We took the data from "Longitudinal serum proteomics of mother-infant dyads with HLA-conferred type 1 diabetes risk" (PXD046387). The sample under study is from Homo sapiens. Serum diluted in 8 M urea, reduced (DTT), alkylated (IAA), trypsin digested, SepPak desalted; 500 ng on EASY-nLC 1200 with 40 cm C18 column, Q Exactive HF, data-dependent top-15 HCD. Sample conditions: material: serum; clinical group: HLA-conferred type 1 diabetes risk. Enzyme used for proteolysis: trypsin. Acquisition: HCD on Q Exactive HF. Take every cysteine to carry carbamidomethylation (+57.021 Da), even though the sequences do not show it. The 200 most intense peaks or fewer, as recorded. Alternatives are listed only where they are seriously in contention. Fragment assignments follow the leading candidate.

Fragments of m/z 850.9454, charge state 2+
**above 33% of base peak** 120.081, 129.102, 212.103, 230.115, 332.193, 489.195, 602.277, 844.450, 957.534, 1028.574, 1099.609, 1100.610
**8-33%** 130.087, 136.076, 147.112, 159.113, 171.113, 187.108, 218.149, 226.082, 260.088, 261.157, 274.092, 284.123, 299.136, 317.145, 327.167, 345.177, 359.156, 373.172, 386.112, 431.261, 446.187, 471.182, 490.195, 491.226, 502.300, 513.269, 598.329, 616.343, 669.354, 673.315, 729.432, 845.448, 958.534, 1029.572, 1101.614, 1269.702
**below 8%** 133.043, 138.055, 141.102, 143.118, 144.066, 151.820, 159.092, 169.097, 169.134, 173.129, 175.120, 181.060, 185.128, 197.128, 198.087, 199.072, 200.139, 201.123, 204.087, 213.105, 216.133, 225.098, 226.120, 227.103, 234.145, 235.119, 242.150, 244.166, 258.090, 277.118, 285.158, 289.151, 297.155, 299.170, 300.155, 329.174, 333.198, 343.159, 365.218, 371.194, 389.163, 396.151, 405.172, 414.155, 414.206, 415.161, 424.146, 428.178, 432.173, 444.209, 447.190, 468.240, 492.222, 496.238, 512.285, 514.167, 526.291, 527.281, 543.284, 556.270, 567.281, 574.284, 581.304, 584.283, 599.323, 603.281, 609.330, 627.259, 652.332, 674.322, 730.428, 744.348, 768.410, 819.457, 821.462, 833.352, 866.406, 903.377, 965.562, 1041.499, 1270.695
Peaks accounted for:
129.102	y1-H2O
130.087	y1-NH3
143.118	internal-GI-CO
147.112	y1
159.113	internal-VS-CO
169.097	internal-VS-H2O
171.113	internal-GI
185.128	internal-IA
187.108	internal-VS
212.103	b2-H2O
213.105	b2-H2O 13C
230.115	b2
242.150	internal-GIA
260.088	internal-SDG
261.157	y2
285.158	internal-NAV
289.151	a3
299.136	b3-H2O
299.170	internal-LNA
300.155	internal-ALD
317.145	b3
332.193	y3
333.198	y3 13C
343.159	internal-DLN
359.156	internal-VSDG
371.194	internal-AALD
373.172	internal-SDGI
431.261	y4
432.173	b4
471.182	b5-H2O
489.195	b5
490.195	b5 13C
502.300	y5
574.284	a6
598.329	y12-NH3++
599.323	y6-NH3
602.277	b6
603.281	b6 13C
616.343	y6
673.315	b7
674.322	b7 13C
729.432	y7
730.428	y7 13C
744.348	b8
844.450	y8
845.448	y8 13C
957.534	y9
958.534	y9 13C
1028.574	y10
1029.572	y10 13C
1099.609	y11
1100.610	y11 13C
1101.614	y11 13C2
1269.702	y13
1270.695	y13 13C
Candidate: [Carbamyl]-SVSDGIAALDLNAVANK
Probability: 90%
Molecular formula: C71H121N21O27
Calculated monoisotopic mass: 1699.8741 Da
Precursor error: +1.3 ppm
Matched intensity: 68%
Bonds covered: 15 of 16
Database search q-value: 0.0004
Measured neutral mass: 1699.876 Da